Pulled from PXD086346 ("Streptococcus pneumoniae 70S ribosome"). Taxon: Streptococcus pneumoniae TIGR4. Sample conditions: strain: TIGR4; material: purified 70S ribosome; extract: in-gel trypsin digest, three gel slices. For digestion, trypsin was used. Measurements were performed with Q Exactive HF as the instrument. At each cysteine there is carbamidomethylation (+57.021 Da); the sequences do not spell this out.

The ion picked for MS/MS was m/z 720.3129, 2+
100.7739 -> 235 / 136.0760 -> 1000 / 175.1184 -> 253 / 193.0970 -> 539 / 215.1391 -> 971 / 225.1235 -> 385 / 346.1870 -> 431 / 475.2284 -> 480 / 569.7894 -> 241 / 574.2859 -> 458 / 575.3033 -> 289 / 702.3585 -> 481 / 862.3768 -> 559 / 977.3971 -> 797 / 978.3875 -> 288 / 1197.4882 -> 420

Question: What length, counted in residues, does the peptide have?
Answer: 12 amino acid residues.

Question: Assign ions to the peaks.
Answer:
175.1184 y1
346.1870 y3
475.2284 y4
574.2859 y5
702.3585 y6
862.3768 y7
977.3971 y8
1197.4882 y10
225.1235 b2-18
215.1391 a2
136.0760 imm. Y

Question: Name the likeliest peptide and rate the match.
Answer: ELGYDCQVENGR 99%

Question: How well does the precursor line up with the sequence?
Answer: The calculated m/z is 720.3146, so the error is -2.4 ppm.

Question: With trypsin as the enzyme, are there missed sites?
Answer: No missed sites.

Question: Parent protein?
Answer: THUMP domain-containing protein (SP_0373, A0A0H2UNG1), residues 25 to 36.